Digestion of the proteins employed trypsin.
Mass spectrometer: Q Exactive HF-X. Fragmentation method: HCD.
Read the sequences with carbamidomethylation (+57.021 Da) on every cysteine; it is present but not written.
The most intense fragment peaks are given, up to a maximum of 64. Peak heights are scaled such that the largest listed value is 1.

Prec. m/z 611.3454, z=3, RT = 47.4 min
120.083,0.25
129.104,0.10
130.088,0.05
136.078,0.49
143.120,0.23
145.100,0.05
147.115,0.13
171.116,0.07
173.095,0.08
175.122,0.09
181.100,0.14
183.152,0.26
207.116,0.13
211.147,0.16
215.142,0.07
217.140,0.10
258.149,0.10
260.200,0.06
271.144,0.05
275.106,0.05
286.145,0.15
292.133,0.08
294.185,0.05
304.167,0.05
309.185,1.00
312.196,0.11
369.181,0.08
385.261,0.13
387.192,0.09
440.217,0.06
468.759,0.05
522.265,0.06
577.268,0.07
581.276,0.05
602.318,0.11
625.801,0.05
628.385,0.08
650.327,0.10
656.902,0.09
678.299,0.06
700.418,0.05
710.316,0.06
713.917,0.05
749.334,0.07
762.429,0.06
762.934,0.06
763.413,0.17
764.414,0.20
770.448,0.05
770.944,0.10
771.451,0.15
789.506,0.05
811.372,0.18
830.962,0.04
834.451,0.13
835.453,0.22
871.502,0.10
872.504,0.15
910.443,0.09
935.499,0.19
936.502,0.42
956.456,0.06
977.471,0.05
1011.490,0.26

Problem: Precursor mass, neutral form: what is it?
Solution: Mass (neutral) 1831.014 Da, computed as (m/z − 1.00728) × 3.

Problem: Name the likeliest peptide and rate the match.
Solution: YQNNGPIQQYLKPLR
Estimated confidence: fairly confident

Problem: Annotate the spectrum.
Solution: 136.078 Y immonium | 175.122 y1 | 275.106 b2-NH3 | 292.133 b2 | 385.261 y3 | 628.385 y10^2 | 656.902 y11^2 | 713.917 y12^2 | 762.429 y13-NH3^2 | 762.934 y13-NH3^2 isotope | 770.944 y13^2 | 771.451 y13^2 isotope | 789.506 y6
Probably mixed in: DGITALQM(ox)DIK, charge 2, m/z 610.82; its peaks: 147.115 y1 | 260.200 y2 | 286.145 b3 | 387.192 b4 | 522.265 y4 | 650.327 y5 | 763.413 y6 | 834.451 y7 | 935.499 y8